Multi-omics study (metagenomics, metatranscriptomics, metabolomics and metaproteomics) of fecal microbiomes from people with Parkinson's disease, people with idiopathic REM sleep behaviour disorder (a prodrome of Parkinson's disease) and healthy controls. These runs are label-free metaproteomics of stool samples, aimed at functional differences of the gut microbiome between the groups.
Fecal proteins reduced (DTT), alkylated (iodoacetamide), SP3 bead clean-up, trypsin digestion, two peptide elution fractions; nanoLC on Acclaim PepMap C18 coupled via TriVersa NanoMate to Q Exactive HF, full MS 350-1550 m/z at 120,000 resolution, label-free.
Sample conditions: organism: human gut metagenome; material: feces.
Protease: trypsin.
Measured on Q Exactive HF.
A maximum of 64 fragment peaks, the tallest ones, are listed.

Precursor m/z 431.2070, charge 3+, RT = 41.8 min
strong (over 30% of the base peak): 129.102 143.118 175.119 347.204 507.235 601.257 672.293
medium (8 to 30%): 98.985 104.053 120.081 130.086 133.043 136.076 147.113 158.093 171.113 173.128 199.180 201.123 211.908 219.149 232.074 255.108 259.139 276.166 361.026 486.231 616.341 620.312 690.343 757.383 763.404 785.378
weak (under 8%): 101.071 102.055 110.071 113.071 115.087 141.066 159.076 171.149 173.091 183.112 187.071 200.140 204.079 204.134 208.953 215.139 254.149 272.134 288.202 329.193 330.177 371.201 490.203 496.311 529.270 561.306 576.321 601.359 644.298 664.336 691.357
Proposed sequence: DRVDDALC(cam)ATR (99%)
Mass error: +0.4 ppm
Intensity explained: 56%
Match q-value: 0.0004
Observed mass: 1290.599 Da
Residues whose order the peaks leave open: D1-R2
Assigned peaks: y1 at 175.119; y2 at 276.166; y3 at 347.204; y4 at 507.235; y5 at 620.312; y6 at 691.357; b2 at 272.134; b3 at 371.201; b4 at 486.231; b5 at 601.257; b6 at 672.293; b7 at 785.378; y1-NH3 at 158.093; y2-NH3 at 259.139; y3-H2O at 329.193; y3-NH3 at 330.177; y4-NH3 at 490.203; b2-NH3 at 255.108; a6 at 644.298; a7 at 757.383; int(DA-CO) at 159.076; int(AT) at 173.091; int(DA) at 187.071; int(C(cam)A-CO) at 204.079; int(C(cam)A) at 232.074; immonium C(cam) at 133.043